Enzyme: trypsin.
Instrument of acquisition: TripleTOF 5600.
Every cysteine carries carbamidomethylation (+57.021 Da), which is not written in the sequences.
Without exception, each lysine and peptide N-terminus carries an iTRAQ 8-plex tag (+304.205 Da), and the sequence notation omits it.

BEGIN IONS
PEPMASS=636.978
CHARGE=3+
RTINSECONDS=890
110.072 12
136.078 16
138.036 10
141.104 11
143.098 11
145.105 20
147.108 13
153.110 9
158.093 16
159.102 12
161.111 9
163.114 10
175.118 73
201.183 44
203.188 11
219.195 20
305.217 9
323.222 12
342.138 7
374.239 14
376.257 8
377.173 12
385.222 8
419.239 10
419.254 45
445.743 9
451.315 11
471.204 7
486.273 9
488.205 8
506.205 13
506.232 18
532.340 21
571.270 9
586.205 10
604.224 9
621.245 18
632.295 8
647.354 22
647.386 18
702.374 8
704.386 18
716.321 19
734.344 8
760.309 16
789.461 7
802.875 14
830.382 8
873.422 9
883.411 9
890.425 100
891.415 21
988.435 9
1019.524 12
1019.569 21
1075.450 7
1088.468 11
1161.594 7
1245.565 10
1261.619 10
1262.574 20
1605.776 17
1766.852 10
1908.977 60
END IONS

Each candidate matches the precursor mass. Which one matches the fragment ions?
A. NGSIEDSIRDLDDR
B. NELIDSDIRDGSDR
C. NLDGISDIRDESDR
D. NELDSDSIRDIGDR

C.

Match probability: 99%
Fragment annotation:
- y7, 890.43
- y1, 175.12
- b1, 419.25
- b3, 647.35
- b2, 532.34
- y11, 1262.57
- b4, 704.39
- y5, 621.25
- y1-NH3, 158.09
- y6-NH3, 760.31
- y3, 377.17
- b7, 1019.52
- y11-NH3, 1245.57
- y5-NH3, 604.22
- y8-NH3, 988.44
- y4-H2O, 488.21
- b10^2, 702.37
- y9-NH3, 1075.45